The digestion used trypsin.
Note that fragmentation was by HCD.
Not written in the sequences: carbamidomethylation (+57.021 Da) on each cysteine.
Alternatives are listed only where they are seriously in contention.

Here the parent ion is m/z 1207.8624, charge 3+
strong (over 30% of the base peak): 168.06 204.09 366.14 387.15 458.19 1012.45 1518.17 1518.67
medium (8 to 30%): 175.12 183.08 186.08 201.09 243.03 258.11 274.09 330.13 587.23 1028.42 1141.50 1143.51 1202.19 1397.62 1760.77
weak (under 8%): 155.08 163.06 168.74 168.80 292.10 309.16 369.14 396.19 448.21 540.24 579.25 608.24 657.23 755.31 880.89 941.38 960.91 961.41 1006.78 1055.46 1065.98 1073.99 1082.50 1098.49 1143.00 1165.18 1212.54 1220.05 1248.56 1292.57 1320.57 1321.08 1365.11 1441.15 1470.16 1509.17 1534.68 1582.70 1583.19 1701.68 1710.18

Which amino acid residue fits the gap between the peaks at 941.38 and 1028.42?
The peaks are 87.04 apart, matching serine (S) with residue mass 87.03.

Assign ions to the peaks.
175.12 y1 +R, 448.21 y4 +GSE, 608.24 y5 +C, 755.31 y6 +F, 941.38 y7 +W, 1028.42 y8 +S, 1141.50 y9 +L, 1212.54 y10 +A, 1397.62 y12 +GQ, 1534.68 y13 +H, 1760.77 y15 +PE, 880.89 y15++, 960.91 y16++ +C, 1065.98 y18++ +PL, 1143.00 y20++ +PG, 1220.05 y22++ +PG, 1248.56 y23++ +G, 1320.57 y25++ +GS, 1441.15 y28++ +PGS, 1518.17 y30++ +PG, 1582.70 y31++ +E, 201.09 b2 +[Acetyl]-SA, 330.13 b3 +E, 387.15 b4 +G, 458.19 b5 +A, 587.23 b6 +E, 1509.17 y30-H2O++, 183.08 b2-H2O, 369.14 b4-H2O, 1202.19 prec-NH3+++, 155.08 internal PG, 258.11 internal AEG, 309.16 internal PGPG, 396.19 internal PGPGS, 961.41 y16++ isotope, 1143.51 y20++ isotope, 1321.08 y25++ isotope, 1518.67 y30++ isotope, 1583.19 y31++ isotope

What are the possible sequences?
[Acetyl]-SAEGAEPGPGSGSGPGPGPLCPEHGQALSWFCGSER
Reliability: 0.99

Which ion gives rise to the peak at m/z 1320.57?
You are looking at y25++ at m/z 1320.57, which corresponds to the last 25 residues (GSGPGPGPLCPEHGQALSWFCGSER), charge 2+.

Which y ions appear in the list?
y1, y4, y5, y6, y7, y8, y9, y10, y12, y13, y15, y16, y18, y20, y22, y23, y25, y28, y30 and y31.

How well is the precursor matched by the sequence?
We calculate m/z 1207.8634, so the error is -0.9 ppm.